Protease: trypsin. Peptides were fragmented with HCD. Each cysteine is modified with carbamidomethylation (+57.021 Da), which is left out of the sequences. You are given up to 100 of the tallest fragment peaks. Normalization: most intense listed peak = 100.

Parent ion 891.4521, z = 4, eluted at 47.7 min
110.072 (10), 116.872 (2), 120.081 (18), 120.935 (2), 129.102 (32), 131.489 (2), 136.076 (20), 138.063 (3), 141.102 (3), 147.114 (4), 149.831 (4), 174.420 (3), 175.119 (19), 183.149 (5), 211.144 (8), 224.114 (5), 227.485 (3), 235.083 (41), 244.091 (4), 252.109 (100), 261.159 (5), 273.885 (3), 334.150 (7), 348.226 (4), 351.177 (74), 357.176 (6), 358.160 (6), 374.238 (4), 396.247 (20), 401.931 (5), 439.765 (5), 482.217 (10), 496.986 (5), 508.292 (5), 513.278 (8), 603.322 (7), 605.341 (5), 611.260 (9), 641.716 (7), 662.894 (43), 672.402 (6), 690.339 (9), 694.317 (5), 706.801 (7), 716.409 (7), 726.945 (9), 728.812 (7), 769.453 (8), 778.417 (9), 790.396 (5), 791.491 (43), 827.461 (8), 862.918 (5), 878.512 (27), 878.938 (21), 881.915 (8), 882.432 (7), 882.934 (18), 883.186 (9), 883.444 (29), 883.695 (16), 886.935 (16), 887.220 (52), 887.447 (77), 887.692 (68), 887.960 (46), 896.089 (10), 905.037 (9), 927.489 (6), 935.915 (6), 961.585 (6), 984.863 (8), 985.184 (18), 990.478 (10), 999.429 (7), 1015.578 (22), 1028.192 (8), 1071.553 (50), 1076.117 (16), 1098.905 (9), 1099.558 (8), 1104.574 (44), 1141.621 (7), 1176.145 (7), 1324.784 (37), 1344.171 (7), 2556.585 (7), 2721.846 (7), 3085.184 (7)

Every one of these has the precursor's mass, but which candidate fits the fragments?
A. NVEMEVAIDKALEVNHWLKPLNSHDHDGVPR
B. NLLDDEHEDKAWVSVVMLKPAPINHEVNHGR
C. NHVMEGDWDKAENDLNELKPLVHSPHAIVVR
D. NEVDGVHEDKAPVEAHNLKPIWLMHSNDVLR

It is C, NHVMEGDWDKAENDLNELKPLVHSPHAIVVR. b and y ions matched to peaks: 1 for A, 1 for B, 24 for C and 2 for D.

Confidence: 99%
Fragment annotation: 175.12 y1, 791.49 y7, 396.25 y7^2+, 878.51 y8, 439.77 y8^2+, 1015.58 y9, 508.29 y9^2+, 1324.78 y12, 662.89 y12^2+, 726.95 y13^2+, 905.04 y16^2+, 961.59 y17^2+, 1076.12 y19^2+, 1176.15 y21^2+, 927.49 y24^3+, 984.86 y26^3+, 1071.55 y28^3+, 1104.57 y29^3+, 252.11 b2, 351.18 b3, 482.22 b4, 611.26 b5, 706.80 b12^2+, 999.43 b17^2+, 235.08 b2-NH3, 334.15 b3-NH3, 224.11 a2, 886.94 p-H2O^4+, 183.15 int(PL-CO), 211.14 int(PL), 244.09 int(EN), 357.18 int(LNE), 110.07 imm. H